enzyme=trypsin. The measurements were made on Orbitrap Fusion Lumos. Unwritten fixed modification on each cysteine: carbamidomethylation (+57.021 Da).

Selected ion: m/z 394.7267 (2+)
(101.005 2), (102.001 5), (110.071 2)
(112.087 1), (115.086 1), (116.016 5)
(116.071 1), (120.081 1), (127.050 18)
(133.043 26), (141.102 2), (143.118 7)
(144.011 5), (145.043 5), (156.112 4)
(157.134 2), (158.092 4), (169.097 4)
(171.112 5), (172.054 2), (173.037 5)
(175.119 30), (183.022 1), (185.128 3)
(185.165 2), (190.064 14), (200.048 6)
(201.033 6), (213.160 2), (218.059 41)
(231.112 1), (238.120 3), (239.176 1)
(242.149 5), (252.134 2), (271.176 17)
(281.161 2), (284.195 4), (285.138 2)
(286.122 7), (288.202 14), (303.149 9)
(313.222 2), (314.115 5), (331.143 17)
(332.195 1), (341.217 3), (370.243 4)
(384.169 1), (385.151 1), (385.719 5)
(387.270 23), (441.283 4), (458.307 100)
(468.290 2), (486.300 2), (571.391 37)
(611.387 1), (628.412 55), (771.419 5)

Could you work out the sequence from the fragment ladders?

The neutral mass is 787.439 Da for the 2+ precursor at m/z 394.7267.

We read the y series from the C-terminus, starting from water plus a proton (19.018):
y1 175.119: +156.101 = R
y2 288.202: +113.083 = L/I
y3 387.270: +99.068 = V
y4 458.307: +71.037 = A
y5 571.391: +113.084 = L/I
y6 628.412: +57.021 = G
Remaining mass between the last y ion and MH+: 160.03 = C(+57.02)

b ions: N-terminus first, starting mass one proton (1.007):
b2 218.059: +217.052 = a gap that fits C(+57.02) + G (order open)
b3 331.143: +113.084 = L/I

Peptide matched to the spectrum: CGIAVIR, computed mass 787.437 Da. Note that the steps do not separate L from I.

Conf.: 99%
Interpreted peaks: 112.087 imm(R-17), 133.043 a1, 143.118 int GI-28, 157.134 int IA-28, 158.092 y1-17, 171.112 int GI, 175.119 y1, 185.128 int IA, 185.165 int VI-28, 190.064 a2, 200.048 b2-18, 213.160 int VI, 218.059 b2, 242.149 int GIA, 271.176 y2-17, 284.195 int IAV, 288.202 y2, 303.149 a3, 331.143 b3, 341.217 int GIAV, 370.243 y3-17, 384.169 b4-18, 385.719 parent-18(2+), 387.270 y3, 441.283 y4-17, 458.307 y4, 571.391 y5, 611.387 y6-17, 628.412 y6